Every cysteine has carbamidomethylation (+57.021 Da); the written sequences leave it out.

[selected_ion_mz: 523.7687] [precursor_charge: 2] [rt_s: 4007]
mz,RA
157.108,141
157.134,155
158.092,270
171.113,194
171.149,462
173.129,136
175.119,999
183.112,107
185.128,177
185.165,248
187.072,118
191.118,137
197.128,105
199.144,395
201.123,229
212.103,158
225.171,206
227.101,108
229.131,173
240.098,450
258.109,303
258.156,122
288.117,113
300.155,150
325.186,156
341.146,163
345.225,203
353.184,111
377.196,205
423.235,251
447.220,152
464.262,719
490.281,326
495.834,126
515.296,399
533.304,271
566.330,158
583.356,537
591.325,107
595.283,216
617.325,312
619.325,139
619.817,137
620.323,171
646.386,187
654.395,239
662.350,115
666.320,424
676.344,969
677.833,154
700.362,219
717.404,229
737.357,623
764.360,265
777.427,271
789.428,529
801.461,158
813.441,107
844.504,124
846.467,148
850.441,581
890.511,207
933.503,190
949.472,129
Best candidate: EQIGELAMR (almost certain, 99%)
Modified residues: none
Calculated monoisotopic mass: 1045.5226 Da
Cleavages seen: 6 of 8
Protein match: Cytochrome c-type biogenesis protein CycH (cycH, Q5LQY3)
Location: 294-302
Protein's organism: Ruegeria pomeroyi
Neutral mass: 1045.523 Da
Residues whose order the peaks leave open: E1-Q2, A7-M8
Peaks accounted for: 175.119 [y1] | 377.196 [y3] | 490.281 [y4] | 619.325 [y5] | 676.344 [y6] | 789.428 [y7] | 258.109 [b2] | 157.108 [y1-H2O] | 158.092 [y1-NH3] | 240.098 [b2-H2O] | 353.184 [b3-H2O] | 300.155 [internal IGE]

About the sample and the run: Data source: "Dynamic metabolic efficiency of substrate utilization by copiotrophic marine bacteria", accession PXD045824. The study's record names Alteromonas macleodii and Ruegeria pomeroyi DSS-3. Conditions of this sample: strain: DSS-3; material: cells; medium: glucose + acetate. Peptides were produced with trypsin as the protease. The instrument used was Orbitrap Fusion.